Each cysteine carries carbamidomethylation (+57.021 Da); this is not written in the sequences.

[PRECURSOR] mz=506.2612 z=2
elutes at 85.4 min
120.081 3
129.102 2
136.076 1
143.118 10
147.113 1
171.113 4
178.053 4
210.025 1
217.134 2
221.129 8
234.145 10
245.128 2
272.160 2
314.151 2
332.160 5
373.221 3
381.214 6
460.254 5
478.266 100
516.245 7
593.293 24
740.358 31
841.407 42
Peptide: GLTFDPFSK (confidence 99%)
Formula: C48H70N10O14
Theoretical neutral mass: 1010.5073 Da
Matched intensity: 94%
Cleavages seen: 7 of 8
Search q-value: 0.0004
Source protein: Nidogen-2 (NID2, Q14112)
Residues: 1278-1286
Termini: one end was not made by the enzyme
Order not fixed by the main ion series: G1-L2
Fragment matches: y1 at 147.113 | y2 at 234.145 | y3 at 381.214 | y4 at 478.266 | y5 at 593.293 | y6 at 740.358 | y7 at 841.407 | b2 at 171.113 | b3 at 272.160 | y1-H2O at 129.102 | y4-H2O at 460.254 | b5-H2O at 516.245 | a2 at 143.118 | internal-PF-CO at 217.134 | internal-PF at 245.128 | internal-PFS-H2O at 314.151 | internal-PFS at 332.160 | Imm-F at 120.081

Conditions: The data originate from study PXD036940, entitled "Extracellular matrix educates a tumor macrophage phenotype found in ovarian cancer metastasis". Source organism: Homo sapiens. Conditions of this sample: clinical group: ovarian cancer metastasis; extract: ECM enrichment, urea solubilization, trypsin digest. Enzyme used for proteolysis: trypsin. MS instrument: Q Exactive.